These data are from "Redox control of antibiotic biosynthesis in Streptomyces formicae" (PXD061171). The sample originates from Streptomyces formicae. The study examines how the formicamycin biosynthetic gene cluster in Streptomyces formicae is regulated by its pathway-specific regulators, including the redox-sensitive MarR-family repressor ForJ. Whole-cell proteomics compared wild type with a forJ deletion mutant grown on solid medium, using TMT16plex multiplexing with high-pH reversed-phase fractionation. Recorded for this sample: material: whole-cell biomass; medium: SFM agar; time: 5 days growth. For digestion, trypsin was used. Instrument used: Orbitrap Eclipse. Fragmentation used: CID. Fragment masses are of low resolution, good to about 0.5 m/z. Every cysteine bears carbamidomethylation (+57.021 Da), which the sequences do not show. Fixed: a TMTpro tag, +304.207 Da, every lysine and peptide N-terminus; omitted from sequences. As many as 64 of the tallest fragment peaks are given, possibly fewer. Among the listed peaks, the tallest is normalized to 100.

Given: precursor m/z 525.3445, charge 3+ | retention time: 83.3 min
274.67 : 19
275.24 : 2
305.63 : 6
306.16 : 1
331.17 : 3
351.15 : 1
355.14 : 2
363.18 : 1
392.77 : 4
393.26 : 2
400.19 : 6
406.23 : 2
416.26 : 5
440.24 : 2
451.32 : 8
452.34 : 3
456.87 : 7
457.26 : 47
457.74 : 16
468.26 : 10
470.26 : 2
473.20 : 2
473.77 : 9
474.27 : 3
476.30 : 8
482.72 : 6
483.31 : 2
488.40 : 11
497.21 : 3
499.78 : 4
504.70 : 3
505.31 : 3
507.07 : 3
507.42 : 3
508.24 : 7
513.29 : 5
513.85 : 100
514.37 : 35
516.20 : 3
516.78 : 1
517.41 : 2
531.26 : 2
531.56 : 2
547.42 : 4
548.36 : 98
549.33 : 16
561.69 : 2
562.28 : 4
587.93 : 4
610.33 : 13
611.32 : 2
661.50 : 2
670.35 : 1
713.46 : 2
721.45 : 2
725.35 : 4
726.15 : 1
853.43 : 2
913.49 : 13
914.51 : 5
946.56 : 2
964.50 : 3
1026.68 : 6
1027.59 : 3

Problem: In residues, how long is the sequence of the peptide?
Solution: Its length is 9 residues.

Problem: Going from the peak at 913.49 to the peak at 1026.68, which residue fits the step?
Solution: Observed difference: 113.19. Matching residue: leucine or isoleucine (L/I). Residue mass: 113.08.

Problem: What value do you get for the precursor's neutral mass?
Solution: The neutral mass is 1573.012 Da, from (m/z − 1.00728) × 3.

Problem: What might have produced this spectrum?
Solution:
* VLPVAELPK (99%)

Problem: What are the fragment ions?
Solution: 451.32: y1, 548.36: y2, 274.67: y2(2+), 713.46: b4, 392.77: b5(2+), 913.49: b6, 457.26: b6(2+), 1026.68: b7, 513.85: b7(2+), 452.34: y1 isotope, 549.33: y2 isotope, 914.51: b6 isotope, 1027.59: b7 isotope

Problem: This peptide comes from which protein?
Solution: Acetyl-coenzyme A synthetase (acsA, A0A291QD06), residues 598 to 606.